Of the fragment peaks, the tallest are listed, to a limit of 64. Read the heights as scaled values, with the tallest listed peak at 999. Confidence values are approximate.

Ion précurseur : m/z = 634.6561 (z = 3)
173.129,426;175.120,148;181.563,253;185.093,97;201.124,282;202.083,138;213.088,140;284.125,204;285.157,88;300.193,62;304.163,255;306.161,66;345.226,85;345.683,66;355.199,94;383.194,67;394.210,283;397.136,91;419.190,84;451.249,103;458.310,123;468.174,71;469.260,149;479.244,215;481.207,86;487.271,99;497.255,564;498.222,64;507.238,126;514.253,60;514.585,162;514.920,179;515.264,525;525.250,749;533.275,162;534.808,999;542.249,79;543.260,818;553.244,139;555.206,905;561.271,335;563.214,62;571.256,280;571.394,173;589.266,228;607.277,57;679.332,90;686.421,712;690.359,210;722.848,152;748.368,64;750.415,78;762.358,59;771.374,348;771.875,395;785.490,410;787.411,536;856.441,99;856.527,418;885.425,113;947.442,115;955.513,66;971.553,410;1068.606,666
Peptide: LK(ac)K(ac)GTDEVC(cam)PPSFPSR
Probability: 35%
Precursor neutral mass: 1900.946 Da
Fragment annotation: 787.41 (y7+), 394.21 (y7++), 690.36 (y6+), 469.26 (b8-H2O++), 175.12 (y1+), 947.44 (y8+), 856.44 (b7+), 355.20 (b6-H2O++), 955.51 (b8+), 345.68 (y6++)

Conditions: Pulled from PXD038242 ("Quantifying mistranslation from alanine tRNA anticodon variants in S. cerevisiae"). Biological source: Saccharomyces cerevisiae. Proteins were digested with trypsin. Data were collected with HCD fragmentation on Orbitrap Eclipse.